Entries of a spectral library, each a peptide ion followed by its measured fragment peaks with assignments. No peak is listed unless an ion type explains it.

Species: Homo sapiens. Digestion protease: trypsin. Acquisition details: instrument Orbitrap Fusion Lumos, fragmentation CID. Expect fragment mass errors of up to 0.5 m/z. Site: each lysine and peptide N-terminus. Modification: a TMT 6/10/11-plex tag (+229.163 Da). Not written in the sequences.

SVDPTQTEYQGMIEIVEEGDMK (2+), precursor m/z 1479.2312
507.4 | 4229 y2; 508.4 | 917 y2 M+1; 531.3 | 10000 b3; 532.3 | 2477 b3 M+1; 679.4 | 943 y4; 729.5 | 361 b5; 808.4 | 1748 y5; 809.3 | 580 y5 M+1;
857.4 | 844 b6; 858.4 | 321 b6 M+1; 919.5 | 517 y6-H2O; 937.5 | 1904 y6; 938.5 | 693 y6 M+1; 1036.5 | 2996 y7; 1037.5 | 1360 y7 M+1; 1087.6 | 1775 b8;
1088.4 | 873 b8 M+1; 1149.6 | 2046 y8; 1150.5 | 1260 y8 M+1; 1232.5 | 364 b9-H2O; 1250.5 | 1440 b9; 1251.5 | 1082 b9 M+1; 1278.6 | 2095 y9; 1279.5 | 1403 y9 M+1;
1378.6 | 2374 b10; 1379.7 | 1432 b10 M+1; 1391.7 | 1570 y10; 1522.7 | 647 y11; 1538.7 | 288 a12; 1566.6 | 1470 b12; 1567.6 | 1637 b12 M+1; 1579.7 | 2732 y12;
1679.7 | 1292 b13; 1808.7 | 933 b14; 1921.8 | 1871 b15; 1982.8 | 278 y15-NH3
Confidence in the match: 99%

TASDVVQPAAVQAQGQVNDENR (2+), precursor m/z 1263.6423
418.3 | 946 y3; 489.4 | 601 b3; 586.3 | 599 b4-H2O; 604.4 | 9350 b4; 605.3 | 2871 b4 M+1; 647.2 | 622 y5; 675.4 | 490 a5; 685.4 | 203 b5-H2O;
703.4 | 4298 b5; 704.4 | 1704 b5 M+1; 746.3 | 496 y6; 747.3 | 267 y6 M+1; 774.5 | 543 a6; 784.4 | 261 b6-H2O; 802.4 | 5178 b6; 803.4 | 2548 b6 M+1;
902.4 | 873 a7; 930.5 | 10000 b7; 1027.5 | 338 b8; 1042.4 | 655 y9-NH3; 1043.4 | 528 y9-NH3 M+1; 1059.5 | 712 y9; 1098.6 | 1204 b9; 1099.5 | 758 b9 M+1;
1130.4 | 1632 y10; 1169.6 | 1367 b10; 1170.6 | 1128 b10 M+1; 1240.5 | 544 y11-H2O; 1241.5 | 1635 y11-NH3; 1242.4 | 1008 y11-NH3 M+1; 1268.6 | 498 b11; 1269.7 | 413 b11 M+1;
1340.6 | 198 y12-NH3; 1357.6 | 1342 y12; 1396.7 | 882 b12; 1428.6 | 1311 y13; 1429.6 | 1451 y13 M+1; 1467.7 | 646 b13; 1468.7 | 655 b13 M+1; 1499.6 | 516 y14;
1500.6 | 604 y14 M+1; 1579.6 | 1321 y15-NH3; 1580.6 | 1065 y15-NH3 M+1; 1595.8 | 622 b14; 1596.7 | 9779 y15; 1652.8 | 241 b15; 1653.7 | 260 b15 M+1; 1706.6 | 282 y16-H2O;
1707.7 | 2152 y16-NH3; 1724.7 | 1572 y16; 1780.9 | 438 b16; 1781.8 | 356 b16 M+1; 1823.8 | 1407 y17; 1879.9 | 345 b17; 1922.9 | 1894 y18
Confidence in the match: 99%

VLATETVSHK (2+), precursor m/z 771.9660
301.2 | 2733 a1; 329.2 | 6239 b1; 376.3 | 1170 y1; 377.2 | 389 y1 M+1; 414.3 | 898 a2; 442.3 | 8874 b2; 485.3 | 944 a3; 513.3 | 10000 y2 or b3;
1013.5 | 1037 y7-NH3; 1014.5 | 776 y7-NH3 M+1; 1030.5 | 9319 y7; 1084.5 | 383 y8-NH3; 1085.6 | 307 y8-NH3 M+1; 1101.5 | 1946 y8; 1167.6 | 214 b9; 1214.5 | 1509 y9
Confidence in the match: 85%